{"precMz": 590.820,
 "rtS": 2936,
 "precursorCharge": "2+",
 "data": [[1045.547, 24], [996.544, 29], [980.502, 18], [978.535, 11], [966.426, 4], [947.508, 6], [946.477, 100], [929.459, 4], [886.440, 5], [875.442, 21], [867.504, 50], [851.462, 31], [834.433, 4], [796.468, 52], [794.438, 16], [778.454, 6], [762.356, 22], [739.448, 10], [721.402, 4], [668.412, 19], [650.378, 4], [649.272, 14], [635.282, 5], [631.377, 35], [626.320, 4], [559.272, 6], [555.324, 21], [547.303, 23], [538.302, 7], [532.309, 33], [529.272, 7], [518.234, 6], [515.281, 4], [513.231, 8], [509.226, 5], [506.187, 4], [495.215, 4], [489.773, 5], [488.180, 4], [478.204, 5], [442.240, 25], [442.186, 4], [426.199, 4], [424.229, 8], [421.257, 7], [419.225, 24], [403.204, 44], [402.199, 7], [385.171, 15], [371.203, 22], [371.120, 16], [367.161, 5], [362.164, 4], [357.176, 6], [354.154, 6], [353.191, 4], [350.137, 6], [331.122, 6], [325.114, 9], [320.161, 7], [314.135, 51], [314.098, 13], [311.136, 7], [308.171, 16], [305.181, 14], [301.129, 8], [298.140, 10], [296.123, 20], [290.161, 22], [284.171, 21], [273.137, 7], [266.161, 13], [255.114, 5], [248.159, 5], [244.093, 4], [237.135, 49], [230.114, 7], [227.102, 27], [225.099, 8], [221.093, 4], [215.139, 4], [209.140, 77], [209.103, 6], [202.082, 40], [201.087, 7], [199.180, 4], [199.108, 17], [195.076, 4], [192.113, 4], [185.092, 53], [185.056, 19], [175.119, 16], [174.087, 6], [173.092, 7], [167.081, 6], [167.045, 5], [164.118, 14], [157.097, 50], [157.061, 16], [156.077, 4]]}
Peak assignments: 284.171 (y(2) +HK) | 371.203 (y(3) +S) | 442.240 (y(4) +A) | 555.324 (y(5) +L) | 668.412 (y(6) +L) | 739.448 (y(7) +A) | 796.468 (y(8) +G) | 867.504 (y(9) +A) | 996.544 (y(10) +E) | 547.303 (y(11)²⁺ +P) | 185.092 (b(2) +SP) | 314.135 (b(3) +E) | 385.171 (b(4) +A) | 513.231 (b(6) +GA) | 626.320 (b(7) +L) | 266.161 (y(2)-H2O) | 353.191 (y(3)-H2O) | 424.229 (y(4)-H2O) | 538.302 (y(5)-NH3) | 778.454 (y(8)-H2O) | 978.535 (y(10)-H2O) | 489.773 (y(10)-H2O²⁺) | 167.081 (b(2)-H2O) | 296.123 (b(3)-H2O) | 367.161 (b(4)-H2O) | 495.215 (b(6)-H2O) | 157.097 (a(2)) | 357.176 (a(4)) | 298.140 (internal-PEA) | 426.199 (internal-PEAGA)
Ranking:
1. SPEAGALLASHK	99%
Mods: none
Formula: C51H85N15O17
Intensity explained: 36%
Bond coverage: 10 of 11
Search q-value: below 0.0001
Protein match: TRAP dicarboxylate transporter, DctP subunit, putative (SPO2433, Q5LQQ5)
Position in protein: 369-380
Precursor neutral mass: 1179.625 Da
Order not fixed by the main ion series: H11-K12
Looks chimeric with: HVAIIMDGNGR, charge 2, m/z 591.81; its peaks: 175.119 (y(1)) | 237.135 (b(2)) | 308.171 (b(3)) | 403.204 (y(4)) | 421.257 (b(4)) | 518.234 (y(5)) | 649.272 (y(6)) | 762.356 (y(7)) | 875.442 (y(8)) | 946.477 (y(9)) | 1045.547 (y(10))

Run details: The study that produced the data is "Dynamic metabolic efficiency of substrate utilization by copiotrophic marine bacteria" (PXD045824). The study covers Alteromonas macleodii and Ruegeria pomeroyi DSS-3. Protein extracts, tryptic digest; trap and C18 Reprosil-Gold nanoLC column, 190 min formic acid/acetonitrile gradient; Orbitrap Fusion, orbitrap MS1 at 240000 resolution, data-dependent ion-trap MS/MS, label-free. Conditions of this sample: strain: DSS-3; material: cells; medium: glucose + acetate. Protease: trypsin. Analysis was carried out on Orbitrap Fusion.